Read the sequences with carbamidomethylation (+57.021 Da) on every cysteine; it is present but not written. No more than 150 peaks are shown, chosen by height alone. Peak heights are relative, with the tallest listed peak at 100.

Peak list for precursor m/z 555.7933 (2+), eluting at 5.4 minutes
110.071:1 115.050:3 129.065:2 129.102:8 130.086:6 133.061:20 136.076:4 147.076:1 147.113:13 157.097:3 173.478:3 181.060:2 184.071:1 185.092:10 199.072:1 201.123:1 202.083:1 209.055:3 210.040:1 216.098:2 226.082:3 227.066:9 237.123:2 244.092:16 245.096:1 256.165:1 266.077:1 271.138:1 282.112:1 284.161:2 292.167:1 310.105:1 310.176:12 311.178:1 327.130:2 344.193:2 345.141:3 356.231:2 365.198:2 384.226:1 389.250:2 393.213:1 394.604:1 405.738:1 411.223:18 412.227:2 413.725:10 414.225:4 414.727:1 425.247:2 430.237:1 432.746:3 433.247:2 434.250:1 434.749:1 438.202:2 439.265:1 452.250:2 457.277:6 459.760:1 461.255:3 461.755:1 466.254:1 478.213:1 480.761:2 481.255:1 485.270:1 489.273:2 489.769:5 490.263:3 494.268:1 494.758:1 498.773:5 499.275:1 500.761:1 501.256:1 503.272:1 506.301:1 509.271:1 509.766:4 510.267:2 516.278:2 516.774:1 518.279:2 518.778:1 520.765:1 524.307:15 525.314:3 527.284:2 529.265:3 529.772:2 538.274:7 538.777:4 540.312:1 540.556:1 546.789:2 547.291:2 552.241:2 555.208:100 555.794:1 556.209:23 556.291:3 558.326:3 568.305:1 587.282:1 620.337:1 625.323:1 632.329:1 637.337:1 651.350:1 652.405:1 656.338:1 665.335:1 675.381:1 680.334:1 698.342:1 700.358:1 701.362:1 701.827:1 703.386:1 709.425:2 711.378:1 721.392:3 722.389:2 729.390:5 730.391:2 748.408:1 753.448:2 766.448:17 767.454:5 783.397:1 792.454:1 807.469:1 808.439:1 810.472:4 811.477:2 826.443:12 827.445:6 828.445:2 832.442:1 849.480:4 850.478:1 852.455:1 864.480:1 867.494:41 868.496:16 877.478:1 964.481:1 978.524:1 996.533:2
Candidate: DQTK(gg)ITYK (prob. 99%)
Elemental formula: C48H79N13O17
Error: +0.3 ppm
Share of listed intensity explained: 41%
Protein: Hepatic sodium/bile acid cotransporter (Slc10a1, O08705)
Protein positions: 315-322
Observed mass: 1109.572 Da
Stretches of unproven order: D1-Q2
Ions assigned:
y6+	867.494
y3+	411.223
y5+	766.448
b2+	244.092
y6+ iso1	868.496
y4+	524.307
y1+	147.113
y2+	310.176
b2-NH3+	227.066
y1-H2O+	129.102
y1-NH3+	130.086
internal-TK(gg)I	457.277
y7-NH3++	489.769
y5+ iso1	767.454
imm Y	136.076
y6-H2O+	849.480
internal-TK(gg)IT	558.326
y4+ iso1	525.314
b2-H2O+	226.082
b3+	345.141
p-H2O++	546.789
internal-TK(gg)	344.193
internal-K(gg)I	356.231
y3+ iso1	412.227
y7-H2O++	489.273
a2+	216.098
b3-H2O+	327.130
p-H2O++ iso1	547.291
y6-H2O++	425.247
y2+ iso1	311.178
p++	555.794
internal-K(gg)ITY	620.337
y6-H2O+ iso1	850.478
y4-H2O+	506.301
y7-NH3+	978.524
b4+	587.282
y2-H2O+	292.167
b2+ iso1	245.096
b5+	700.358
b6-H2O+	783.397
internal-TK(gg)I-H2O	439.265
b5+ iso1	701.362
y3-H2O+	393.213
b7+	964.481

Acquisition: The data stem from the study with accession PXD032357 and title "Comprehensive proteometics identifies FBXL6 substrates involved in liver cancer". This one is from Mus musculus. Recorded for this sample: material: liver tissue; health: hepatocellular carcinoma. Protein cleavage by trypsin. The instrument in this experiment was Orbitrap Fusion; ions were fragmented by HCD.